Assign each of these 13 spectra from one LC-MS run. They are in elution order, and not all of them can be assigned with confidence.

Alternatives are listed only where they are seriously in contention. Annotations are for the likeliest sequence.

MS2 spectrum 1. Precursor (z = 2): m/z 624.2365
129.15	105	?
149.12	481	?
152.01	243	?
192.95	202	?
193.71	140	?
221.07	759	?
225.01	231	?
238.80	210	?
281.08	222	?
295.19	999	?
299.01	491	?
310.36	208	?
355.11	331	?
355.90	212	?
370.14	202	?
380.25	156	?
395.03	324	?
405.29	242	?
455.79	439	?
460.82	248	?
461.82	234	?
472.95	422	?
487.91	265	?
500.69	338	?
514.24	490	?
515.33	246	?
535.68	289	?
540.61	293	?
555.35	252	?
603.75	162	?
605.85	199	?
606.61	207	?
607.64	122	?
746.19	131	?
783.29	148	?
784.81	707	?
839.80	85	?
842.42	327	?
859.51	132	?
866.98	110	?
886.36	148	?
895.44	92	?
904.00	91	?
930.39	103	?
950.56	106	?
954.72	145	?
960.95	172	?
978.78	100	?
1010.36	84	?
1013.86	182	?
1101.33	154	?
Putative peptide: no reliable match
Measured neutral mass: 1246.458 Da

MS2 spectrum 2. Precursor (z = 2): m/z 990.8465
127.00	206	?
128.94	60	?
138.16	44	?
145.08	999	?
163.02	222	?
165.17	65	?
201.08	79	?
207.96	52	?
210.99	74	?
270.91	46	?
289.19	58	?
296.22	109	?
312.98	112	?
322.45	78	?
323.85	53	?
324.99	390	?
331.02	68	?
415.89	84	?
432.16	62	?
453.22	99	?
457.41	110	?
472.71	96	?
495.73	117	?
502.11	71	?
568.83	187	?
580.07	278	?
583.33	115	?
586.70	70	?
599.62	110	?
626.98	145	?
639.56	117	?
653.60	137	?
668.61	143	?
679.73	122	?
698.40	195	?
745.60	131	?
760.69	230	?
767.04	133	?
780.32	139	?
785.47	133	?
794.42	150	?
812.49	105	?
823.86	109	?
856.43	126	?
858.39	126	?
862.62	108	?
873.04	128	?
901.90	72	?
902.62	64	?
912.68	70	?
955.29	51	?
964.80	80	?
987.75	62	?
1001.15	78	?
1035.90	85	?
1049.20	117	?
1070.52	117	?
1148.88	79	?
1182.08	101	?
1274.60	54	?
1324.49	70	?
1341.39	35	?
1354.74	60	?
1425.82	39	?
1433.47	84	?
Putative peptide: not identified
Measured neutral mass: 1979.678 Da

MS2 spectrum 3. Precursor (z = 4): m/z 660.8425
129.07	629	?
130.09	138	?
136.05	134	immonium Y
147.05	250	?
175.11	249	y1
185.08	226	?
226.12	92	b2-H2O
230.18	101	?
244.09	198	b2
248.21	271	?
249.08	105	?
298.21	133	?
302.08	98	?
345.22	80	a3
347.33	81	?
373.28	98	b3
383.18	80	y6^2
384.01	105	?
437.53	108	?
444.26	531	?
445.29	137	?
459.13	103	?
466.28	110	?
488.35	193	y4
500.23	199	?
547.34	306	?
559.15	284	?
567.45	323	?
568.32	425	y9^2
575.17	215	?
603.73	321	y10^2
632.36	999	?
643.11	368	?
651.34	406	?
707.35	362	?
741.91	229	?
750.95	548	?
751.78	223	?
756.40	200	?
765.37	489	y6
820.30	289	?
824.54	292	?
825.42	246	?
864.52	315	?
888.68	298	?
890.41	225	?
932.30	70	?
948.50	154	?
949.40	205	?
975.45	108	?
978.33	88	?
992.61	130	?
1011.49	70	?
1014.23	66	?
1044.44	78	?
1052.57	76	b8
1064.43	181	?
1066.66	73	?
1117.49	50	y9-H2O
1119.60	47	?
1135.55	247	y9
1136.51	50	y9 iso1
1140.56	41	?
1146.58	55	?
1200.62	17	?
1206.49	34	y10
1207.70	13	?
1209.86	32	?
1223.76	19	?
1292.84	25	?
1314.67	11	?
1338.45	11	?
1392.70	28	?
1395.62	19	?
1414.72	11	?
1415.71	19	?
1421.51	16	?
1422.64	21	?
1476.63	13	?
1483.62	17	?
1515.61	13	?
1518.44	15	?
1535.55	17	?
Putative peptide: DKEYSHEYLIRAELQYNTIVR
Assignment confidence: more likely than not
Measured neutral mass: 2639.341 Da

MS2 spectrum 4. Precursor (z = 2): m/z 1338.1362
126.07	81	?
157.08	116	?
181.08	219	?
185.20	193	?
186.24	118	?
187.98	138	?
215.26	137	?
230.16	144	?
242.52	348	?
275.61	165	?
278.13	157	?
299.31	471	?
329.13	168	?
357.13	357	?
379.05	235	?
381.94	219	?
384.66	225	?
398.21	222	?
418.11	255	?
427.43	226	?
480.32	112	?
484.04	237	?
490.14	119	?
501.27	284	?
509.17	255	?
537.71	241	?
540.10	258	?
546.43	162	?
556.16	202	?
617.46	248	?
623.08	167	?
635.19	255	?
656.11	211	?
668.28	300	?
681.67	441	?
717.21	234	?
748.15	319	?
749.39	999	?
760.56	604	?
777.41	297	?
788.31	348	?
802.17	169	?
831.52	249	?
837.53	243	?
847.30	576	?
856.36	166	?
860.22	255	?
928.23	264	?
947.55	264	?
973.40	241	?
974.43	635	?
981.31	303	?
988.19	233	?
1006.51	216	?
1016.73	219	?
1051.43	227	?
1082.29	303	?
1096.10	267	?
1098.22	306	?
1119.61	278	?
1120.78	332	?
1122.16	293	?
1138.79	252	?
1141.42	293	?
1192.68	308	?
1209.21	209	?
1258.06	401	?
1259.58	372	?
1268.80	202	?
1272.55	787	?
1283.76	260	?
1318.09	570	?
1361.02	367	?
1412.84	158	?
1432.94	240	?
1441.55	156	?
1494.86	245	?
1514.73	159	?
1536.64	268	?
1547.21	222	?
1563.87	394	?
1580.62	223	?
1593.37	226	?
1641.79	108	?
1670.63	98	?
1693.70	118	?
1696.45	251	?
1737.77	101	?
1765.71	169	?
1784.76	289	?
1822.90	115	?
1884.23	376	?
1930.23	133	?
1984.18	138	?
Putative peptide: no peptide assigned
Measured neutral mass: 2674.258 Da

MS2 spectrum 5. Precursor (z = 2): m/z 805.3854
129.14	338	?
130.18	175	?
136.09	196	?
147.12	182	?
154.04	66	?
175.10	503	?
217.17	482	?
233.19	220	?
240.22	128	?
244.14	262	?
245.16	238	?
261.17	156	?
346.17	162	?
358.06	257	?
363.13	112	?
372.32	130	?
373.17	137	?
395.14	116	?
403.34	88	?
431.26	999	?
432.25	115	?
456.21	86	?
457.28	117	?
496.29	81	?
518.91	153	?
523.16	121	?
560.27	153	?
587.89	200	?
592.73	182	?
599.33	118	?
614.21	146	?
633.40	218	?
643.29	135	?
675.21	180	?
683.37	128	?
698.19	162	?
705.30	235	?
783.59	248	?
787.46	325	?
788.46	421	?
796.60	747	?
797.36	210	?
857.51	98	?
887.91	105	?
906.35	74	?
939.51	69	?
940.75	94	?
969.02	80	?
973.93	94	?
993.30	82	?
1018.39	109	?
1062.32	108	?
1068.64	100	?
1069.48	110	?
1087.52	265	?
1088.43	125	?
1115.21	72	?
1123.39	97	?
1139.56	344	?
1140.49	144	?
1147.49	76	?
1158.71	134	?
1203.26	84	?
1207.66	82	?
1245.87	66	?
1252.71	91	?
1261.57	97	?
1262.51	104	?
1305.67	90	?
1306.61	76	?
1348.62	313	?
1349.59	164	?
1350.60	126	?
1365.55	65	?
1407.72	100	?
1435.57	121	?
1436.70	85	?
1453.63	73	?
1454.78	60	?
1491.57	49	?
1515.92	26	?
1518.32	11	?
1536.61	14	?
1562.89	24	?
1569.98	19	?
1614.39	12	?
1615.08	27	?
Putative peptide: no confident match
Measured neutral mass: 1608.756 Da

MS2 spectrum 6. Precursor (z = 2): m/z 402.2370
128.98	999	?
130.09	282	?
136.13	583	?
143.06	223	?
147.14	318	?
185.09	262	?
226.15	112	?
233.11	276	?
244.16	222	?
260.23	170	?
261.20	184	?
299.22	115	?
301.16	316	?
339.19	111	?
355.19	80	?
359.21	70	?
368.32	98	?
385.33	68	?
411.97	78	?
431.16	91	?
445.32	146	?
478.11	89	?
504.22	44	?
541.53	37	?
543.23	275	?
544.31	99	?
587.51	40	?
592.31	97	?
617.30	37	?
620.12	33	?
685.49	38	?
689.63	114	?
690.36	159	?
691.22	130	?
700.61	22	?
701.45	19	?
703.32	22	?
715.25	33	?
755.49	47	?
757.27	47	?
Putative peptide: unidentified
Measured neutral mass: 802.459 Da

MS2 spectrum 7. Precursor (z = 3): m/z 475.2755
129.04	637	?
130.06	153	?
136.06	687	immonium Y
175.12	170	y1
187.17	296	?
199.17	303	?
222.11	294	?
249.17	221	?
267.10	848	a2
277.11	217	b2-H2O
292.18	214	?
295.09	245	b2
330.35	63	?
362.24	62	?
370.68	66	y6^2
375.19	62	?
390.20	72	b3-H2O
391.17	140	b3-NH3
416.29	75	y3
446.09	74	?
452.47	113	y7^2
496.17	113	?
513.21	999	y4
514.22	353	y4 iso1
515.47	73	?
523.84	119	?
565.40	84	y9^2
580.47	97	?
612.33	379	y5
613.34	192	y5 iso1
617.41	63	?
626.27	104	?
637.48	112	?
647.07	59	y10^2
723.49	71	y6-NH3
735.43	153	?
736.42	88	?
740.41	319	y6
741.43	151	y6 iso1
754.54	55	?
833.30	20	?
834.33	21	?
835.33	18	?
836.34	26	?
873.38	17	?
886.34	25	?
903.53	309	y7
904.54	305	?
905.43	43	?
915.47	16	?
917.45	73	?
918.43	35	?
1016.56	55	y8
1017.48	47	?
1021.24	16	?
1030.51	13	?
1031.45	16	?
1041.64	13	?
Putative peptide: MYLIYKVPQIR
Assignment confidence: almost certain
Measured neutral mass: 1422.805 Da

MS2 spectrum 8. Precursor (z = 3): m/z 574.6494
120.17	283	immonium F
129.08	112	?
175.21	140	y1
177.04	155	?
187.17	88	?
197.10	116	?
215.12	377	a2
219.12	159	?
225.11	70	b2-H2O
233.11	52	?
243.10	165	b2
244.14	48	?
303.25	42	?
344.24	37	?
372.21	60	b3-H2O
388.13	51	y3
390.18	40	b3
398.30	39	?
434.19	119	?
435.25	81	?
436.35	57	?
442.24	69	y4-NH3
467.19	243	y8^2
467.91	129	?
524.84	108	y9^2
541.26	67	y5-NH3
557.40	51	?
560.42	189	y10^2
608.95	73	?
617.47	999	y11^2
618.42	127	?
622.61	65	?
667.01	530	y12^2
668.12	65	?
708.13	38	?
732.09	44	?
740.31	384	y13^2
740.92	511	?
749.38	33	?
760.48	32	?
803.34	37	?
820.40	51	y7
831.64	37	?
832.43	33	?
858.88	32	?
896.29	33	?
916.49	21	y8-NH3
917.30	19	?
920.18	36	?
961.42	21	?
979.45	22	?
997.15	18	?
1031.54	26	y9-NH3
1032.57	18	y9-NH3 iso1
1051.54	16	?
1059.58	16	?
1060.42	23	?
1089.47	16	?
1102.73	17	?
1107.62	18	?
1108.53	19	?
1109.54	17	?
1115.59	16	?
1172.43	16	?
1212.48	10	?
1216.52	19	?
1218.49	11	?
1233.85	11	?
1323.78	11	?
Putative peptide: ELFVNADLYVVAGRR
Assignment confidence: almost certain
Measured neutral mass: 1720.926 Da

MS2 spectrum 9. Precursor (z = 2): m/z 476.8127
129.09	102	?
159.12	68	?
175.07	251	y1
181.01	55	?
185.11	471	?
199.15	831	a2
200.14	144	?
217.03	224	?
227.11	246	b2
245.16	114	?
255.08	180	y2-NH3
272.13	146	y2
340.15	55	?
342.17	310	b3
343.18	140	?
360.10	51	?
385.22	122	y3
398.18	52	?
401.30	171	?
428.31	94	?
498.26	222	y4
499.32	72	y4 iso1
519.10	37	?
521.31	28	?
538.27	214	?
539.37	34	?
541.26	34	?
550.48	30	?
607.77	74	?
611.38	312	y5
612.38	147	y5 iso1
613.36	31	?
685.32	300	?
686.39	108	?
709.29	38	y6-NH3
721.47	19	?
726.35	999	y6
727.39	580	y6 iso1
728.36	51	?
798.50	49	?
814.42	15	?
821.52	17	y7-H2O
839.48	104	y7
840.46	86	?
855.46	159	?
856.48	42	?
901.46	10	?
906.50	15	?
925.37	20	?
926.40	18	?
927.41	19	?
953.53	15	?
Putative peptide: LIDLIIPR
Assignment confidence: almost certain
Measured neutral mass: 951.611 Da

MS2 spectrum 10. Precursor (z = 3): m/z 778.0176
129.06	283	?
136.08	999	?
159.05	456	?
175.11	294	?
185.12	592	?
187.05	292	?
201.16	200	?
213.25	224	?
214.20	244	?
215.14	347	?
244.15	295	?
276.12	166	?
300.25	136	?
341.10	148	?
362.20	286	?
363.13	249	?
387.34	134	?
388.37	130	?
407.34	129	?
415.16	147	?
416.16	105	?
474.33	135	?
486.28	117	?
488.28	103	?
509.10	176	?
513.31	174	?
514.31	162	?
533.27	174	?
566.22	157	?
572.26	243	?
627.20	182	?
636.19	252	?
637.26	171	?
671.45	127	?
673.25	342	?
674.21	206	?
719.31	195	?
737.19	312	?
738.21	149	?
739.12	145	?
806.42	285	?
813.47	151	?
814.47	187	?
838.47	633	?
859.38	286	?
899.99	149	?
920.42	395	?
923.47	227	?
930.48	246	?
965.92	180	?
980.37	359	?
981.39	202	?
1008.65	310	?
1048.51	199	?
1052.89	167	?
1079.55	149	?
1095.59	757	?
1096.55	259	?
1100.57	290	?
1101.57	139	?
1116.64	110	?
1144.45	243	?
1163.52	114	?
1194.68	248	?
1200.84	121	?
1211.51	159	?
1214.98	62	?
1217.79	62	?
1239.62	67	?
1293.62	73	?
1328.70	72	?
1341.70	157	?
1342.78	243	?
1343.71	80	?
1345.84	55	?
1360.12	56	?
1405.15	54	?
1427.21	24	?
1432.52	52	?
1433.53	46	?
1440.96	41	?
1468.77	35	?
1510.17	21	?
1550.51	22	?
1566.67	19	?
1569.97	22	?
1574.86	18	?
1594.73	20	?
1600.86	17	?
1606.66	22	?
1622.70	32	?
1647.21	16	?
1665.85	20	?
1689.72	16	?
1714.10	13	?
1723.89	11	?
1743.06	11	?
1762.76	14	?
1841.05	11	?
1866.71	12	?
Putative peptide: no confident match
Measured neutral mass: 2331.031 Da

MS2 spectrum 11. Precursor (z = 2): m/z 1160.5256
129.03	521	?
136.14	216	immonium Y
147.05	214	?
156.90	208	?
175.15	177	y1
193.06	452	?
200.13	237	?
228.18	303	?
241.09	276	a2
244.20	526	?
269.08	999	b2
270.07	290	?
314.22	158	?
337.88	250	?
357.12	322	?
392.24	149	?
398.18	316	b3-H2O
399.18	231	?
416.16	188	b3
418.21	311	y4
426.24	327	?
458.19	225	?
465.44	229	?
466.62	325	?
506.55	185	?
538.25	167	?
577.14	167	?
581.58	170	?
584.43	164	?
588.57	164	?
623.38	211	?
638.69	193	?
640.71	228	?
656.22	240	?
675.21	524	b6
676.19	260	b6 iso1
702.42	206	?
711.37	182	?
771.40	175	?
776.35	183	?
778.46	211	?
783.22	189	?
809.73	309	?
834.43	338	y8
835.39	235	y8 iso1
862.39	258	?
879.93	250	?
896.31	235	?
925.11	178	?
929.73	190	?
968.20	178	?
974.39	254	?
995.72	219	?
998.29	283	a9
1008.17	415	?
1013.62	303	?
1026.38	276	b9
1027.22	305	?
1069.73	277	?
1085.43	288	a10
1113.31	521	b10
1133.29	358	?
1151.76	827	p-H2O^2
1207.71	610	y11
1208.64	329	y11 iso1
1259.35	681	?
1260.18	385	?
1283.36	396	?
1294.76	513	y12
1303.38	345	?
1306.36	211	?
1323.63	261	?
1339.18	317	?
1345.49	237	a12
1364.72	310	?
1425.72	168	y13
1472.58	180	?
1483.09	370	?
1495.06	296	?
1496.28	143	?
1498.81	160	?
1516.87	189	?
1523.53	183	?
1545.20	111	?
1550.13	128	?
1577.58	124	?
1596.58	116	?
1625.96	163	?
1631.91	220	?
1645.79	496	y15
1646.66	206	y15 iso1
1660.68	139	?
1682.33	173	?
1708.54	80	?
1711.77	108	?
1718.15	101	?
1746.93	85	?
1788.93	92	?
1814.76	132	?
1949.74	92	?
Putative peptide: HMFSGDYGMSPYLSLTDGSVR
Assignment confidence: almost certain
Measured neutral mass: 2319.037 Da

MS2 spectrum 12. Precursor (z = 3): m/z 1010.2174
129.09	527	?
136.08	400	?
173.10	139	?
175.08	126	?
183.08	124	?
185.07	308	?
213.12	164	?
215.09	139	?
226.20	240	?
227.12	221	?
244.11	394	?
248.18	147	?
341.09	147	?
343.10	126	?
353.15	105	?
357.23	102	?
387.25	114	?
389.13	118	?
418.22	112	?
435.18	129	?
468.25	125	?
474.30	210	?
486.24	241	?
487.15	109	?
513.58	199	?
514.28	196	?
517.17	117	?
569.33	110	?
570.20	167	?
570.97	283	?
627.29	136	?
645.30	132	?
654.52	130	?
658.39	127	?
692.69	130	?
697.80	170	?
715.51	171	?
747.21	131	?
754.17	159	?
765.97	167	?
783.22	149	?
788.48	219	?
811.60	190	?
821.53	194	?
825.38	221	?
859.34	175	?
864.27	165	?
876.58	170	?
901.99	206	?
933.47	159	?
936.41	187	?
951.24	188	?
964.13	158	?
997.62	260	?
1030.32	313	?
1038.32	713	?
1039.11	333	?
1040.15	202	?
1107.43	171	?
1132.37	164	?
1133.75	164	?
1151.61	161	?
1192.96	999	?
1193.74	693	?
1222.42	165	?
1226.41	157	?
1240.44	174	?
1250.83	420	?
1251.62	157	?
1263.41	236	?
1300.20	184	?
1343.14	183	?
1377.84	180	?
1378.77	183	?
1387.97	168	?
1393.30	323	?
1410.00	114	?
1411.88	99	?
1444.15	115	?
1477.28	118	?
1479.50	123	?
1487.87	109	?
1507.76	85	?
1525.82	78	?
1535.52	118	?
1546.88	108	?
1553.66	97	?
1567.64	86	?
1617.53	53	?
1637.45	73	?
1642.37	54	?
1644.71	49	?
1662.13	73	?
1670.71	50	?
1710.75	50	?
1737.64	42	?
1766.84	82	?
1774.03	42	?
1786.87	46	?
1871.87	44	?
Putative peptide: unidentified
Measured neutral mass: 3027.630 Da

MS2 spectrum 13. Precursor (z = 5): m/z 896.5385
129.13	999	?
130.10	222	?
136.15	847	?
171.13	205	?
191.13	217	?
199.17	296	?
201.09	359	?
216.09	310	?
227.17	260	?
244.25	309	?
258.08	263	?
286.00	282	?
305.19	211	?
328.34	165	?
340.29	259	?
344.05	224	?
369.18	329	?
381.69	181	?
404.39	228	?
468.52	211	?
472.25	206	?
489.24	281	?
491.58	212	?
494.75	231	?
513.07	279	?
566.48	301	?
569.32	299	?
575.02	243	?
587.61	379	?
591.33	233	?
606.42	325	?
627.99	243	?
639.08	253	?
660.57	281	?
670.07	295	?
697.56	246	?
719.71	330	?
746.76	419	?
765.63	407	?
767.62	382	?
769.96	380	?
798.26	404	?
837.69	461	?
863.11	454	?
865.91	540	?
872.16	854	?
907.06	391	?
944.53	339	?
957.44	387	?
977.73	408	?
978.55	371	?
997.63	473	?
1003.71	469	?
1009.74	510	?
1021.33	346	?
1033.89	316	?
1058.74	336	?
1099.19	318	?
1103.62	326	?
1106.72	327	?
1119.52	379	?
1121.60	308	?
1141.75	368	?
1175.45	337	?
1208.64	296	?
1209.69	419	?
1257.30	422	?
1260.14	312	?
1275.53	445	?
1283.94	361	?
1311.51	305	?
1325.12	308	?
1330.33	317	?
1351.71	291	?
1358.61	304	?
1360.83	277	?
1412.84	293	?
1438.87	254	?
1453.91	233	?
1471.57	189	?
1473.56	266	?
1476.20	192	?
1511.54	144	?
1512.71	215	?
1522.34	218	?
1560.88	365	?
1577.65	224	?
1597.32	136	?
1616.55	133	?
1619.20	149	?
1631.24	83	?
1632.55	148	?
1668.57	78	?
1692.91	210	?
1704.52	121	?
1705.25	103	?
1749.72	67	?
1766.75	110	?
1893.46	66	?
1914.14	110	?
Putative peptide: unidentified
Measured neutral mass: 4477.656 Da

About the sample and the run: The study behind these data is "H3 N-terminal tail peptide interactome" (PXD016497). Sample species: Xenopus laevis. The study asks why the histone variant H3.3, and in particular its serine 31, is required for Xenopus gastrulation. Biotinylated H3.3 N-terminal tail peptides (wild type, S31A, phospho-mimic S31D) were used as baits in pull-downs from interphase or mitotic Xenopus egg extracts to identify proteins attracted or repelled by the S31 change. Recorded for this sample: material: egg extract; extract: biotinylated H3.3 N-terminal tail peptide pull-down, streptavidin beads. The digest was prepared with trypsin. Acquisition: HCD on Orbitrap Fusion. Fragment m/z values are accurate only to about 0.5.